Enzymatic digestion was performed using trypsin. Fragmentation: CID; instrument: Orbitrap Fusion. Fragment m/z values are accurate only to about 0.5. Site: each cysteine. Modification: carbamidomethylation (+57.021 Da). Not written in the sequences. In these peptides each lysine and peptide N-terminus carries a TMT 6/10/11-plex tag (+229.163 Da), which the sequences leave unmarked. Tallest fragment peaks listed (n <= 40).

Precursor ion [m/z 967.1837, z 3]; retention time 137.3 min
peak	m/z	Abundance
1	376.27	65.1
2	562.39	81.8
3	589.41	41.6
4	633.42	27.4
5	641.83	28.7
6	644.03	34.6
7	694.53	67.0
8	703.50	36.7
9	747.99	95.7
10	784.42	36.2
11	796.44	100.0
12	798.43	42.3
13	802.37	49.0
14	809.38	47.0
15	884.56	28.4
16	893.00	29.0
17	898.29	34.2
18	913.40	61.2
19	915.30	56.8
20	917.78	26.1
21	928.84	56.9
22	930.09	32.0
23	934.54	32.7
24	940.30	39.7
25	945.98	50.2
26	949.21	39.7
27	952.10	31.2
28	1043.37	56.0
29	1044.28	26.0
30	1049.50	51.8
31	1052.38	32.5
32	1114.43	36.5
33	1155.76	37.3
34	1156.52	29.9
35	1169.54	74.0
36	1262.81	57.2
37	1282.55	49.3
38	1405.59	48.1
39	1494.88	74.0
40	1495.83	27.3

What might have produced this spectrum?
SHDVQPFTYTPDPAAGALNVNVK [near certain]

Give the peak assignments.
y1 376.27, y3 589.41, y5 802.37, y6 915.30, y8 1043.37, y9 1114.43, y11 1282.55, y11(2+) 641.83, y13 1494.88, y13(2+) 747.99, y14(2+) 798.43, y18(2+) 1052.38, b5 796.44, b10 1405.59, b10(2+) 703.50, b12(2+) 809.38, b15(2+) 928.84, b18(2+) 1049.50, b22(2+) 1262.81, y5-H2O 784.42, y11-NH3(2+) 633.42, b14-H2O(2+) 884.56, b14(2+) or b6 893.00, y8+i 1044.28, y13+i 1495.83